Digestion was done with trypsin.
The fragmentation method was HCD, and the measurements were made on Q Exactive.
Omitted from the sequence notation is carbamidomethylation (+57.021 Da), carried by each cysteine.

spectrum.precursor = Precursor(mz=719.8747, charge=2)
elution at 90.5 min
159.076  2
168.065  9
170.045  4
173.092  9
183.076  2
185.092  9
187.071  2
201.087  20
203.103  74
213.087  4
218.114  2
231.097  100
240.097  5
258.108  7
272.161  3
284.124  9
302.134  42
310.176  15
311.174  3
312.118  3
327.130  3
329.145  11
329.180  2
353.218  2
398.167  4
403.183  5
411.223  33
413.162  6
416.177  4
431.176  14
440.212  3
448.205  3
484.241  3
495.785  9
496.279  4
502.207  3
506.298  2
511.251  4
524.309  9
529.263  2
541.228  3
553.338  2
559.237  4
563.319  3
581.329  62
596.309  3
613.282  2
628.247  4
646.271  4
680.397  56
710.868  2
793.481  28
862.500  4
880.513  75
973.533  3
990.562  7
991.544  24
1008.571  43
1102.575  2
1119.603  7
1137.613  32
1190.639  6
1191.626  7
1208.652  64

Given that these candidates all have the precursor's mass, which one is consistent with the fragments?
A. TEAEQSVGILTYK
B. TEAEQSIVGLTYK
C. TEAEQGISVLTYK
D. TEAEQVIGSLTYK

Select B (TEAEQSIVGLTYK). Matched b and y ions stand at 13 for A, 15 for B, 11 for C and 11 for D.

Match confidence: 99%
Fragment annotation:
int. EA-CO 173.092
int. EA-H2O 183.076
int. EA 201.087
a2 203.103
b2-H2O 213.087
b2 231.097
int. EQ-H2O 240.097
int. EQ 258.108
int. GLT 272.161
b3-H2O 284.124
b3 302.134
y2 310.176
int. AEQ 329.145
int. QSI 329.180
a4 403.183
y3 411.223
b4-H2O 413.162
int. AEQS 416.177
b4 431.176
y9-H2O^2 495.785
y9-NH3^2 496.279
y4-H2O 506.298
y4 524.309
b5-H2O 541.228
b5 559.237
y5-H2O 563.319
y5 581.329
b6 646.271
y6 680.397
precursor-H2O^2 710.868
y7 793.481
y8-H2O 862.500
y8 880.513
y9-H2O 990.562
y9-NH3 991.544
y9 1008.571
y10-H2O 1119.603
y10 1137.613
y11-H2O 1190.639
y11-NH3 1191.626
y11 1208.652